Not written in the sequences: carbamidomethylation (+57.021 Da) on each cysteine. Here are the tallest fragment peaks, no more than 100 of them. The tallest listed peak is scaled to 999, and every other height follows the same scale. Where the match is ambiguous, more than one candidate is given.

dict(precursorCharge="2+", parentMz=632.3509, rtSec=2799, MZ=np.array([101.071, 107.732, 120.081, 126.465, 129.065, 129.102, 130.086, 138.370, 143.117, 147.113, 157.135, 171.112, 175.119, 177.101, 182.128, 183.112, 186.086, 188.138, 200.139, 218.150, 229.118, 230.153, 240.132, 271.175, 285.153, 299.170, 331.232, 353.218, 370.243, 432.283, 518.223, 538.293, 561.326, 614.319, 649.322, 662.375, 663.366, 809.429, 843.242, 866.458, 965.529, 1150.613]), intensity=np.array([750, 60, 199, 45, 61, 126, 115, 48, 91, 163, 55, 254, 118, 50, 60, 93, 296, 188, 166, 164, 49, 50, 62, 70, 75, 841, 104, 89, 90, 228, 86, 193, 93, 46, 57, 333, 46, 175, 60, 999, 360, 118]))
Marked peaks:
147.113	y1
218.150	y2
331.232	y3
432.283	y4
561.326	y5
662.375	y6
809.429	y7
866.458	y8
965.529	y9
1150.613	y11
171.112	b2
299.170	b3
129.102	y1-H2O
130.086	y1-NH3
200.139	y2-H2O
538.293	y10-H2O++
143.117	a2
271.175	a3
186.086	int. GQ
285.153	int. GQV
101.071	imm Q
120.081	imm F
Possible identities:
* LGQVGFTETLAK (0.99)
PTMs: none
Theoretical neutral mass: 1262.6871 Da
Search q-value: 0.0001
Protein match: Peroxisomal hydratase-dehydrogenase-epimerase (ASPBRDRAFT_36029, A0A1L9UYQ0)
Residues: 168-179
Observed mass: 1262.687 Da

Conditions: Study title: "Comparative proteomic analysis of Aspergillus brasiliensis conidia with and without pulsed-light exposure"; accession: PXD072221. The origin of the sample is Aspergillus brasiliensis CBS 101740. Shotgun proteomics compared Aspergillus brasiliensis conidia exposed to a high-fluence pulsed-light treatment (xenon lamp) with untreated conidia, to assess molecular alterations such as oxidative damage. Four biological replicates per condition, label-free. Experimental condition: strain: CBS 101740; material: conidia; treatment: untreated control; dose: 0 J/cm2. Protein digestion was performed with trypsin. MS/MS acquired on Q Exactive HF.